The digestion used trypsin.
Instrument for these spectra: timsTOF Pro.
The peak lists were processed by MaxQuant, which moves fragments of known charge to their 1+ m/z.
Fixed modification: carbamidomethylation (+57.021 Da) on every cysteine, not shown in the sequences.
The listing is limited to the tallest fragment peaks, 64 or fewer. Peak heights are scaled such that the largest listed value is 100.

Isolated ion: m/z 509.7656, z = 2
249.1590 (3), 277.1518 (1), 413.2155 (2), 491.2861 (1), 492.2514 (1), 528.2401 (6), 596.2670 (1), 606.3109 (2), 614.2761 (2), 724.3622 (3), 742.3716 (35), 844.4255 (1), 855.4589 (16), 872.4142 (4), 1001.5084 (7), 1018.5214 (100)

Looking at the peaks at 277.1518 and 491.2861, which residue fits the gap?
Peak-to-peak difference 214.1343; matches lysine (K) with hydroxyisobutyrylation, residue mass 214.1317.

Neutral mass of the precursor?
Result 1017.517 Da; calc: (m/z − 1.00728) × 2.

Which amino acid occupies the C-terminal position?
Lysine [K].

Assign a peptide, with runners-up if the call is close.
YLK(hib)DHEK (85%); else other (15%)

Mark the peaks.
y3+: 413.2155
y4+: 528.2401
y5+: 742.3716
y6+: 855.4589
b2+: 277.1518
b3+: 491.2861
b4+: 606.3109
b6+: 872.4142
y5-H2O+: 724.3622
a2+: 249.1590
prec+: 1018.5214
int K(hib)DHE: 596.2670

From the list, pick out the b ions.
b2, b3, b4 and b6.

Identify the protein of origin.
Mitochondrial adenyl nucleotide antiporter SLC25A24 (Slc25a24, Q8BMD8), residues 83 to 89.

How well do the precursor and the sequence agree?
The mass error is +3.5 ppm, as the calculated m/z is 509.7638.